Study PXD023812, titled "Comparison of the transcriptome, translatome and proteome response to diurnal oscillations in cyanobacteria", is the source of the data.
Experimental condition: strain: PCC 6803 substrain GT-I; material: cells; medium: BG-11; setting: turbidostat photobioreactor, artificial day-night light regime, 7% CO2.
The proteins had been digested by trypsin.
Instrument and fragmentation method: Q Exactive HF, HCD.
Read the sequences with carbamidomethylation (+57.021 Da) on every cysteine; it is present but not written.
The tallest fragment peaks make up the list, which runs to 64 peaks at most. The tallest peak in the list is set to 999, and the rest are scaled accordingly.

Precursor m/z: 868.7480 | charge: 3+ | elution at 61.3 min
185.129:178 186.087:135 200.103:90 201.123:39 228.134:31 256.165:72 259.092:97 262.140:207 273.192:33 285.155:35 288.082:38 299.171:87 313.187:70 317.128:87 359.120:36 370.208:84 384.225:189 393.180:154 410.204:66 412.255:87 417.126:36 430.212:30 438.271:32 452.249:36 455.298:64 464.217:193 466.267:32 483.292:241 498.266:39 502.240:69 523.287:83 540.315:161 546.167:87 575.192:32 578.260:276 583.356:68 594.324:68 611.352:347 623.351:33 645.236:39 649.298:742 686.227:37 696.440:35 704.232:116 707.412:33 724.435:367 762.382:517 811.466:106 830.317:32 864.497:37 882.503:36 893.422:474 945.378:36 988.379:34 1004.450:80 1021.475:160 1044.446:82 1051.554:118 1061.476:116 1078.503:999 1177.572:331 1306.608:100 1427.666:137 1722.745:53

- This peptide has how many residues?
  A total of 26 residues.

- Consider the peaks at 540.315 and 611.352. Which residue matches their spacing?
  That is a gap of 71.037, so it matches alanine (A) (residue mass 71.037).

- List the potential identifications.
  AIAQVGAISAGN(+0.98)DEEVGQMIANAMDK - 95%

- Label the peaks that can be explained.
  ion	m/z
b_2	185.129
internal GQ	186.087
internal AQ	200.103
internal IS	201.123
internal QV	228.134
b_3	256.165
internal EE	259.092
y_2	262.140
internal QVG	285.155
internal GN(+0.98)D	288.082
internal AQV	299.171
internal IAQ	313.187
internal GQM	317.128
internal AGN(+0.98)D	359.120
internal IANA	370.208
b_4	384.225
y_3	393.180
internal IAQV	412.255
internal GN(+0.98)DE	417.126
internal GQMI	430.212
a_5	455.298
y_4	464.217
b_5-NH3	466.267
b_5	483.292
y_9-H2O++	502.240
b_6-NH3	523.287
b_6	540.315
y_5	578.260
a_7	583.356
b_7-NH3	594.324
b_7	611.352
y_6	649.298
a_8	696.440
b_8-NH3	707.412
b_8	724.435
y_7	762.382
b_9	811.466
b_10-H2O	864.497
b_10	882.503
y_8	893.422
y_9-NH3	1004.450
y_9	1021.475
y_21++	1061.476
y_10	1078.503
y_11	1177.572
y_12	1306.608
b_15	1427.666
y_16	1722.745